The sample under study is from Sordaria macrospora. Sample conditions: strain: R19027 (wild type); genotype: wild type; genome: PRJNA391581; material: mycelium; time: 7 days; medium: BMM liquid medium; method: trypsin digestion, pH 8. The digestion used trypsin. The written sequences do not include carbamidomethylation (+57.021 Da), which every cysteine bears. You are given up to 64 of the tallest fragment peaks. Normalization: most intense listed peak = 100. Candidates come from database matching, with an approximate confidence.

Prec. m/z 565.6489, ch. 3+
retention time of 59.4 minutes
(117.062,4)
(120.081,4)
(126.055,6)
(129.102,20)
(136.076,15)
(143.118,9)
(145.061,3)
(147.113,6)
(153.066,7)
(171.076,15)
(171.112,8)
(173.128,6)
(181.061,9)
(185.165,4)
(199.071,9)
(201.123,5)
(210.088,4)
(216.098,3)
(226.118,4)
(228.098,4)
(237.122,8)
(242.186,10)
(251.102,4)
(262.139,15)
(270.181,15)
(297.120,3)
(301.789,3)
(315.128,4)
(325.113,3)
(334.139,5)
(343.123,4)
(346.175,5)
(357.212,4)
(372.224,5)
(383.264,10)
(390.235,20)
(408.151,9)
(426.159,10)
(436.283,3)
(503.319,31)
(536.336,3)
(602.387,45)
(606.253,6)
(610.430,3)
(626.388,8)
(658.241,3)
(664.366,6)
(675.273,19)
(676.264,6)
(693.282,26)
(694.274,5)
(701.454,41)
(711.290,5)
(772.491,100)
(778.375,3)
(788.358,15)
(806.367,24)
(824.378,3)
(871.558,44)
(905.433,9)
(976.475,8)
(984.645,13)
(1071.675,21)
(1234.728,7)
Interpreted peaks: 772.491 -> y7, 602.387 -> y5, 871.558 -> y8, 701.454 -> y6, 503.319 -> y4, 693.282 -> b7-H2O, 806.367 -> b8-H2O, 1071.675 -> y10, 390.235 -> y3, 129.102 -> y1-H2O, 270.181 -> int. VAV, 136.076 -> imm. Y, 262.139 -> y2, 984.645 -> y9, 383.264 -> int. LVAV, 242.186 -> int. LK, 905.433 -> b9-H2O, 143.118 -> int. VA-CO, 199.071 -> b2-NH3, 171.112 -> int. VA, 976.475 -> b10-H2O, 1234.728 -> y11, 606.253 -> b6-H2O, 147.113 -> y1, 173.128 -> int. SL-CO, 372.224 -> y3-H2O, 201.123 -> int. SL, 711.290 -> b7, 343.123 -> b4-NH3, 251.102 -> int. YS, 357.212 -> int. LKD, 216.098 -> b2, 145.061 -> int. SG, 824.378 -> b8, 536.336 -> y10(2+), 436.283 -> y8(2+)
Peptide: QSGSTYSLVAVVLKDK [near certain]
PTMs: none | Mass error: -0.1 ppm | Matched intensity: 76% | Bonds covered: 12 of 15 | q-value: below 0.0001 | Protein match: CENP-V/GFA domain-containing protein (SMACR_06573, A0A8S8ZSD7) | Location: 36-51 | Taxon: Sordaria macrospora | Neutral mass: 1693.925 Da